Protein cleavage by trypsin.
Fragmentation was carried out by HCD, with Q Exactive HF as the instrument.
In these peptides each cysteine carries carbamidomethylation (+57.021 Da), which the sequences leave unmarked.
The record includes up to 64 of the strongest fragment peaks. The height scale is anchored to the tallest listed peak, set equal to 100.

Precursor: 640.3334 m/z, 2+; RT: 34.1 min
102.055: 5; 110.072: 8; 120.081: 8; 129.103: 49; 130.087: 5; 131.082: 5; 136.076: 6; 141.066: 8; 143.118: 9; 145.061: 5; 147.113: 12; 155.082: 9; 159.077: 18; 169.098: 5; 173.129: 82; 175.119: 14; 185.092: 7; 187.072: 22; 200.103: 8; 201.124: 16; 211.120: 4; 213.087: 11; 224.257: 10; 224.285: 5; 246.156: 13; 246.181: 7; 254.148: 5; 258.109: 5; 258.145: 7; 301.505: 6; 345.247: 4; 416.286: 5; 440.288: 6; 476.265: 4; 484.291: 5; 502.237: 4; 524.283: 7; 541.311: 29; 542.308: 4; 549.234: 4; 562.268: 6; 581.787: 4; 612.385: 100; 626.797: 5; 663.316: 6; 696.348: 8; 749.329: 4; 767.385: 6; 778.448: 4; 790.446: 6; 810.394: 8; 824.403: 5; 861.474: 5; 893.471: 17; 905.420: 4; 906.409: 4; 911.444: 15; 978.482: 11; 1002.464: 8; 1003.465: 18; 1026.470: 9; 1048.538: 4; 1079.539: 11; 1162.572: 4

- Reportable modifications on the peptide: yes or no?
  No, none to report.

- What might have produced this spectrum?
  SLGEDAQYAVVK (near certain)

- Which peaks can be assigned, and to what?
  102.055 [imm(E)], 129.103 [y1-18], 130.087 [y1-17], 136.076 [imm(Y)], 147.113 [y1], 173.129 [a2], 201.124 [b2], 246.181 [y2], 258.145 [b3], 345.247 [y3], 416.286 [y4], 778.448 [y7], 893.471 [y8], 1079.539 [y10]

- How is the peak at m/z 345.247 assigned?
  The signal at m/z 345.247 is annotated y3: the last 3 residues (VVK), charge 1+.

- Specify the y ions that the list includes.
  y1, y2, y3, y4, y7, y8 and y10.

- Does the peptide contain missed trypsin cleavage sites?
  It has none.

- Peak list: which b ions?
  b2 and b3.